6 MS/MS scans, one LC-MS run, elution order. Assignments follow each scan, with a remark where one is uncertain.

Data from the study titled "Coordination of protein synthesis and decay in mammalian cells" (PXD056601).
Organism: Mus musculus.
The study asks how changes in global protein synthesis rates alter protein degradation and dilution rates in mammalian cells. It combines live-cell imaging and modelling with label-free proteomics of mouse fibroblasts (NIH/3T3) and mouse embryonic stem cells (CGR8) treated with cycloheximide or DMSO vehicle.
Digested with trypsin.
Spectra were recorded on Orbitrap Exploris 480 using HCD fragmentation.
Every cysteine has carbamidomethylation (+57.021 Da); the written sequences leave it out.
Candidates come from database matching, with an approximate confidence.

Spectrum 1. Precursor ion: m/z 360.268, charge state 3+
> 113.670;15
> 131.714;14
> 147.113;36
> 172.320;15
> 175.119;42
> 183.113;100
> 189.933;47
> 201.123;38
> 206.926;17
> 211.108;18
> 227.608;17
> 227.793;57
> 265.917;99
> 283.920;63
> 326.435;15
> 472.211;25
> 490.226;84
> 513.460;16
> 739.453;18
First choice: unidentified

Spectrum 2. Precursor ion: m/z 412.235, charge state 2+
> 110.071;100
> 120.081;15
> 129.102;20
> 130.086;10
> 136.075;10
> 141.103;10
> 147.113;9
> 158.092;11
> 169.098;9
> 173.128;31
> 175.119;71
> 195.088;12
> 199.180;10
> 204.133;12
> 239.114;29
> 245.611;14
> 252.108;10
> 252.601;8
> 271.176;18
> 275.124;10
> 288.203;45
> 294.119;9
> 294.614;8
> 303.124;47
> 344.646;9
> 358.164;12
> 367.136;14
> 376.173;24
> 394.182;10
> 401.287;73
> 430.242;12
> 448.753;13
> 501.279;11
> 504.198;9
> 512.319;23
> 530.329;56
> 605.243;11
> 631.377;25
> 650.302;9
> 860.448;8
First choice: not identified
A peptide near this m/z would explain some peaks: THHNDTELIR [z=3] - 175.119 [y1]; 239.114 [b2]; 288.203 [y2]; 376.173 [b3]; 401.287 [y3]; 530.329 [y4]; 605.243 [b5]; 631.377 [y5]; 860.448 [y7]

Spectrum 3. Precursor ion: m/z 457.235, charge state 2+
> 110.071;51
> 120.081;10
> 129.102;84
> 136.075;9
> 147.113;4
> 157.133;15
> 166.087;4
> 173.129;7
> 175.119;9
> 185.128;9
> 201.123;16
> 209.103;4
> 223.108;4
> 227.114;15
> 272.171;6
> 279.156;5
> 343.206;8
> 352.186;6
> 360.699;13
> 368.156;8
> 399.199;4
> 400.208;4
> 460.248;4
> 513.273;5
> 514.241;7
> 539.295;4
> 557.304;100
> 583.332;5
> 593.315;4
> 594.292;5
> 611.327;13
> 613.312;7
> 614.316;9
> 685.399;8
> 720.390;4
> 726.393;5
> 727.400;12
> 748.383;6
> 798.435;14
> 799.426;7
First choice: no peptide assigned

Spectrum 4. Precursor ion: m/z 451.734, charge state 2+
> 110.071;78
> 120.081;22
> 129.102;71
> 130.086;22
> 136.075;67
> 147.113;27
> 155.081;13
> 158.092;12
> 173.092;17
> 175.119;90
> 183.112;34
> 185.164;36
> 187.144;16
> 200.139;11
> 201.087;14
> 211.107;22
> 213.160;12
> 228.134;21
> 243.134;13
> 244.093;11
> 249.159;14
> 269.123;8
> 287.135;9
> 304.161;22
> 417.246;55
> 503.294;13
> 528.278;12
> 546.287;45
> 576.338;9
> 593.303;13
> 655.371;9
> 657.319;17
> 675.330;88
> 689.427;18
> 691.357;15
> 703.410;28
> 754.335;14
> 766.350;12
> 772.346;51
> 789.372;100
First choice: INEEIER (50%) / LNEELER (50%)
Leucine and isoleucine cannot be told apart here.
Fragment ions for the first candidate: 789.372 [y6]; 175.119 [y1]; 675.330 [y5]; 417.246 [y3]; 772.346 [y6-NH3]; 546.287 [y4]; 304.161 [y2]; 211.107 [b2-NH3]; 228.134 [b2]; 657.319 [y5-H2O]; 243.134 [int(EI)]; 158.092 [y1-NH3]; 528.278 [y4-H2O]; 200.139 [a2]; 244.093 [int(NE)]; 287.135 [y2-NH3]

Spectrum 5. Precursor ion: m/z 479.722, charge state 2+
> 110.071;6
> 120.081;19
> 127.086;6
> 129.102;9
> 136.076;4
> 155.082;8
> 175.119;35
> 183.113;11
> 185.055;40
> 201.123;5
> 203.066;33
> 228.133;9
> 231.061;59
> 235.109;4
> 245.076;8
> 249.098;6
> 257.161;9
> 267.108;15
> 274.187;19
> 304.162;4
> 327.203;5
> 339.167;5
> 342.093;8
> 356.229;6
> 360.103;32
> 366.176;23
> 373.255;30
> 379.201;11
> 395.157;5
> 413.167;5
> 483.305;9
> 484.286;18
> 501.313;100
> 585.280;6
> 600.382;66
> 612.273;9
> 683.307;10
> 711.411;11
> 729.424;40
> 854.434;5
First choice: not identified
A peptide near this m/z would explain some peaks: DDEVQVVR [z=2] - 175.119 [y1]; 231.061 [b2]; 274.187 [y2]; 360.103 [b3]; 373.255 [y3]; 501.313 [y4]; 600.382 [y5]; 729.424 [y6]

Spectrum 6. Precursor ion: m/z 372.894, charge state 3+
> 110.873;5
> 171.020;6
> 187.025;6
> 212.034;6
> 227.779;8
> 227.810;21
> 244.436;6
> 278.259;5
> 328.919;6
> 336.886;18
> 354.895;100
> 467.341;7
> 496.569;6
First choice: KKPISDTISK (35%) / anything else (65%)
Fragment ions: 467.341 [b4]